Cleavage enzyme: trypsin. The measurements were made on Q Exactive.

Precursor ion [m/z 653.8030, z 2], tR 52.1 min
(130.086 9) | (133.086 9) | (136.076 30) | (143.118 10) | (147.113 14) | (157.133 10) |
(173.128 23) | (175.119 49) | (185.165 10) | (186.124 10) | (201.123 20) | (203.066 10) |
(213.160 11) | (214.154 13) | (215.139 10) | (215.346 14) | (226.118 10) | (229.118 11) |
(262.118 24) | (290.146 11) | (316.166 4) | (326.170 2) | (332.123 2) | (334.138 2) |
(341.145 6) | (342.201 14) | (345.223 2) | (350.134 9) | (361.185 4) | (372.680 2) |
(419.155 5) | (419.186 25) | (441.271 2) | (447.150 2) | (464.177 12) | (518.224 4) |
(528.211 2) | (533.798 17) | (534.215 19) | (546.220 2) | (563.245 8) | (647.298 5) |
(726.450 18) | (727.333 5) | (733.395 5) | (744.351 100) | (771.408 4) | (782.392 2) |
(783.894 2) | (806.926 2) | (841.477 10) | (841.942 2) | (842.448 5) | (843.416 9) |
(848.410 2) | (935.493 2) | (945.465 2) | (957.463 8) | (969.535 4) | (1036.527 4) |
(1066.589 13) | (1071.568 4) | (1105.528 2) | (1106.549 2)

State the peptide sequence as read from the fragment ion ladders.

At charge 2+, a precursor m/z of 653.8030 gives a neutral mass of 1305.591 Da.

Reading from the C-terminal end, the y series starts at water plus a proton (19.018):
y1 175.119: +156.101 = R
y2 290.146: +115.027 = possibly D
y3 419.186: +129.040 = E
y4 534.215: +115.029 = D
y5 647.298: +113.083 = L/I
y6 744.351: +97.053 = P
y7 843.416: +99.065 = V
y8 957.463: +114.047 = N
Last y ion to whole peptide (MH+): 349.14 = a gap, perhaps W + Y

b fragments, read from the N-terminus, starting with one proton (1.007):
b2 203.066: +202.059 = a gap, perhaps A + M, or D + S
b3 350.134: +147.068 = F
b4 464.177: +114.043 = N
b5 563.245: +99.068 = V

The steps fix (202.059 Da)FNVPLDE(115.027 Da)R, where a mass stands for residues that they leave open. Mass does not tell L from I, so L stands for either.

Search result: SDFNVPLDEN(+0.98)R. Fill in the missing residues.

202.059 Da is SD, whose residues add up to 202.059.
115.027 Da is N(+0.98), whose residues add up to 115.027.
The whole peptide comes to 1305.584 Da, against 1305.591 measured.

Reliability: very high, 99%
Annotation:
ion	m/z
y1	175.119
y2	290.146
y3	419.186
y4	534.215
y5	647.298
y6	744.351
y6++	372.680
y7	843.416
y8	957.463
b2	203.066
b3	350.134
b4	464.177
b5	563.245
b3-H2O	332.123
b4-NH3	447.150
b5-NH3	546.220
internal LD-CO	201.123
internal LD	229.118
internal FN	262.118
internal PLD	326.170
internal FNV	361.185